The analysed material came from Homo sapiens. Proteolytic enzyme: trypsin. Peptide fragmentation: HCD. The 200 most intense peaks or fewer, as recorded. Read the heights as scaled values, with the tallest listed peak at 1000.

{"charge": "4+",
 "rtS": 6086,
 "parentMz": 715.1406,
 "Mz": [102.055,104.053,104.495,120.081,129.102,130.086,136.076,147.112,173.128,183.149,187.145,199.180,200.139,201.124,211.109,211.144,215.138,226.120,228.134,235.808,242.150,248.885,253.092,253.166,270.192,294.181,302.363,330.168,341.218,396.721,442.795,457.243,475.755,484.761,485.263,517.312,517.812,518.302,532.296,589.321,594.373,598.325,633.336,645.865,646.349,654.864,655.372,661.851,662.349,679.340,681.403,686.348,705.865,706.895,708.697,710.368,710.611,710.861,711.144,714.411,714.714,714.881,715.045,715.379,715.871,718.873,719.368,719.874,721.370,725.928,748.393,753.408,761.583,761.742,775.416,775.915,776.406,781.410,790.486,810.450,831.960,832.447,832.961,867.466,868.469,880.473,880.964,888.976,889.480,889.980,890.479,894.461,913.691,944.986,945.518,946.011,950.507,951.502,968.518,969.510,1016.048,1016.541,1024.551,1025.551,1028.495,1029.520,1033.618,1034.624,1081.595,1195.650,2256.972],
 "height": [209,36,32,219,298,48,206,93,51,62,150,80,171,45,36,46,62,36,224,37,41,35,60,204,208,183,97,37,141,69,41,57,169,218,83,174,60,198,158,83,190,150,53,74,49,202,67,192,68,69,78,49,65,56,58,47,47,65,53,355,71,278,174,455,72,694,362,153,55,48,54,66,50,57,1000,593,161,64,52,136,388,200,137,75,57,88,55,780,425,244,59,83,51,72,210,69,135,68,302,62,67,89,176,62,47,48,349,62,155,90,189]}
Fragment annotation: 102.055 is immonium E, 120.081 is immonium F, 129.102 is y_1-H2O, 130.086 is y_1-NH3, 136.076 is immonium Y, 147.112 is y_1, 183.149 is internal-PL-CO, 187.145 is internal-TL-CO, 200.139 is internal-LN-CO, 211.144 is internal-PL, 215.138 is internal-TL, 228.134 is internal-LN, 253.166 is b_2-NH3, 270.192 is b_2, 294.181 is y_2, 341.218 is internal-LNL, 396.721 is b_7-H2O++, 457.243 is y_3, 475.755 is b_9-H2O++, 484.761 is b_9++, 485.263 is b_9++ isotope, 517.312 is y_8++, 517.812 is y_8++ isotope, 532.296 is b_10-H2O++, 589.321 is b_11-H2O++, 594.373 is b_5, 598.325 is b_11++, 645.865 is b_12-H2O++, 646.349 is b_12-NH3++, 654.864 is b_12++, 655.372 is b_12++ isotope, 661.851 is y_10++, 662.349 is y_10++ isotope, 681.403 is b_6, 718.873 is y_11++, 719.368 is y_11++ isotope, 719.874 is y_11++ 2nd isotope, 775.416 is y_12++, 775.915 is y_12++ isotope, 810.450 is b_7, 831.960 is y_13++, 867.466 is b_8, 868.469 is b_8 isotope, 880.473 is y_14-NH3++, 888.976 is y_14++, 889.480 is y_14++ isotope, 889.980 is y_14++ 2nd isotope, 890.479 is y_14++ 3rd isotope, 945.518 is y_15++, 946.011 is y_15++ isotope, 950.507 is b_9-H2O, 951.502 is b_9-H2O isotope, 968.518 is b_9, 1016.048 is y_17-NH3++, 1016.541 is y_17-NH3++ isotope, 1024.551 is y_17++, 1033.618 is y_8, 1034.624 is y_8 isotope, 1081.595 is b_10, 1195.650 is b_11
Putative IDs:
1) IRPLNSEGTLNLLNC[Carbamidomethyl]EPPRLIYFK, 99%
Modified residues: carbamidomethylation on C15
Theoretical neutral mass: 2856.5320 Da
Explained intensity: 72%
Stretches of unproven order: I1-R2, P3-N5, C15-E16, P17-I21